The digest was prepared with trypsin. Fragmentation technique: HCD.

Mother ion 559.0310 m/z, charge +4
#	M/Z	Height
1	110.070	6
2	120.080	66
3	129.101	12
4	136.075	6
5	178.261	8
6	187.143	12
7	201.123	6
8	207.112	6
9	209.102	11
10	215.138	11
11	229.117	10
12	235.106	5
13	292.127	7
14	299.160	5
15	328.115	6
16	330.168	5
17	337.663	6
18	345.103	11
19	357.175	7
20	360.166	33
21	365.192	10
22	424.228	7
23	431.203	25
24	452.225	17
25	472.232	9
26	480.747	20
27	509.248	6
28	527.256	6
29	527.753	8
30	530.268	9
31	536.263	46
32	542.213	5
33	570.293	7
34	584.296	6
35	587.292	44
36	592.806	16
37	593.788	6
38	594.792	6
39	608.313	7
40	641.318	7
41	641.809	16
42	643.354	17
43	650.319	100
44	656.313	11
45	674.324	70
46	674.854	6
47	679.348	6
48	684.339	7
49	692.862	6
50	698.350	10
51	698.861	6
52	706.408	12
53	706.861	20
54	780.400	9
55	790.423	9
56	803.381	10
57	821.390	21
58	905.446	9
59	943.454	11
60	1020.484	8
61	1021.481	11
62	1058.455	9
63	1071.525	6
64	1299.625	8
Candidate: LKDNHATYQLDLFSGVAHGF [0.98]
Modifications: none | Backbone bonds with an ion: 13 of 19 | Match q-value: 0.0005 | Precursor neutral mass: 2232.095 Da | Residues whose order the peaks leave open: L1-H5, H18-F20
Assignments:
110.070: immonium H
120.080: immonium F
136.075: immonium Y
201.123: internal LD-CO
207.112: internal FS-CO
209.102: internal HA
229.117: internal LD
235.106: internal FS
292.127: internal YQ
337.663: y7++
357.175: internal QLD
360.166: y3+
365.192: internal GVAH
431.203: y4+
472.232: b8++
527.256: b9-H2O++
527.753: b9-NH3++
530.268: y5+
536.263: b9++
584.296: b10-NH3++
587.292: y6+
592.806: b10++
608.313: b5+
641.318: b11-H2O++
641.809: b11-NH3++
650.319: b11++
656.313: y7-H2O+
674.324: y7+
679.348: b6+
698.350: b12-NH3++
706.861: b12++
780.400: b7+
803.381: y8-H2O+
821.390: y8+
943.454: b8+
1071.525: b9+
1299.625: b11+